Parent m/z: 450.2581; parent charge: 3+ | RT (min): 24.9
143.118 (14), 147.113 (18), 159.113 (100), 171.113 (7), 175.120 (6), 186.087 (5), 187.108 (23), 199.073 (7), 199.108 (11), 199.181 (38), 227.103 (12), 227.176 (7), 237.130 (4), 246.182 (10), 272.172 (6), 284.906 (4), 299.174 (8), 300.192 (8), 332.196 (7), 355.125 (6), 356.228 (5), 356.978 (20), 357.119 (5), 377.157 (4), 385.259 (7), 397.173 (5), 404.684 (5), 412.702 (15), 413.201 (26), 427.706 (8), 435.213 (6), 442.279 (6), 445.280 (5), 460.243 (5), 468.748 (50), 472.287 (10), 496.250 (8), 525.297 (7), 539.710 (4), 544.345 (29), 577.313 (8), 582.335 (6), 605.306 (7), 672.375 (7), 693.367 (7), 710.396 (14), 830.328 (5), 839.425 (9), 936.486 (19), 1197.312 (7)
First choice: SVILPEQHLNAK
Posterior probability: 0.99
Theoretical neutral mass: 1347.7510 Da; Precursor error: +1.1 ppm; Intensity explained: 59%; Bonds covered: 9 of 11
Ion assignments: y1 = 147.11, a2 = 159.11, int NA = 186.09, b2 = 187.11, int PE-CO = 199.11, int IL-CO = 199.18, int PE = 227.10, int IL = 227.18, int LNA = 299.17, b3 = 300.19, y3 = 332.20, y4 = 445.28, y8-NH3²⁺ = 460.24, y8²⁺ = 468.75, y9²⁺ = 525.30, y5 = 582.34, int PEQHL = 605.31, y6-NH3 = 693.37, y6 = 710.40, y7 = 839.43, y8 = 936.49

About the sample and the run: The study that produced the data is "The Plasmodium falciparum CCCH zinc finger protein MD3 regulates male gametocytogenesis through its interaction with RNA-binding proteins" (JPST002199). Conditions of this sample: organism: Plasmodium falciparum. Proteolysis: trypsin. Frag. method: HCD.